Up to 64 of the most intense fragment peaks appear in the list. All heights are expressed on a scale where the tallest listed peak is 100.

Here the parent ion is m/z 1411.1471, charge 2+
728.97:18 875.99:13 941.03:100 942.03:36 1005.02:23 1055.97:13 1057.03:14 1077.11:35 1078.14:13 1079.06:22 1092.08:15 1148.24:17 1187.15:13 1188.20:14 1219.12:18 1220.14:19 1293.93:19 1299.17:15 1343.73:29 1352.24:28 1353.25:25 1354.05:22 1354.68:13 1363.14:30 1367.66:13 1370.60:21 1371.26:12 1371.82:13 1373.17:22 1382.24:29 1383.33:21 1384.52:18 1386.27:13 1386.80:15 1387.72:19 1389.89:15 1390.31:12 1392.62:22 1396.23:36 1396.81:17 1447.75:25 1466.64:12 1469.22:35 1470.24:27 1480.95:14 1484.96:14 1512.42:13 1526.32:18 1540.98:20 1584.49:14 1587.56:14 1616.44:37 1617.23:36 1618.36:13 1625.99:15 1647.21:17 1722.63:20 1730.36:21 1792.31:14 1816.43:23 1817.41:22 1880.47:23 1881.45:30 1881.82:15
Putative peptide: [TMT6plex]-EPAAMFESLFSYYN[Deamidated]QYC[Carbamidomethyl]PAFR
How sure: high
Other possibilities: [TMT6plex]-EPAAMFESLFSYYNQ[Deamidated]YC[Carbamidomethyl]PAFR (very low)
Modified residues: a TMT 6/10/11-plex tag on the N-terminus, deamidation on N14 and carbamidomethylation on C17
Molecular formula: C128[13C]4H182N27[15N]O37S2
Calculated mass: 2820.2767 Da
Precursor mass error: +1.1 ppm
Matched intensity: 42%
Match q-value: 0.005
Organism: Homo sapiens
Observed mass: 2820.280 Da
Order not fixed by the main ion series: E1-M5, Q15-R21
Identified fragments, assuming the first: y7 941.03, y8 +N[Deamidated] 1055.97, y9 +Y 1219.12, y10 +Y 1382.24, y11 +S 1469.22, y12 +F 1616.44, y14 +SL 1816.43, b5 728.97, b6 +F 875.99, b7 +E 1005.02, b8 +S 1092.08, b10 +LF 1352.24, b14 1880.47, b9-H2O 1187.15, b12-H2O 1584.49, y7 13C 942.03, b10 13C 1353.25, y10 13C 1383.33, y11 13C 1470.24, y14 13C 1817.41, b14 13C 1881.45

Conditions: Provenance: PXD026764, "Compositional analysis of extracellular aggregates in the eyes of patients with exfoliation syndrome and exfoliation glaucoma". Source species: Homo sapiens. Recorded for this sample: material: lens capsule; fraction: 35% acetonitrile elution step. Enzyme used for proteolysis: trypsin. Which instrument and fragmentation? Orbitrap Fusion and CID. Fragment tolerance: 0.5 m/z.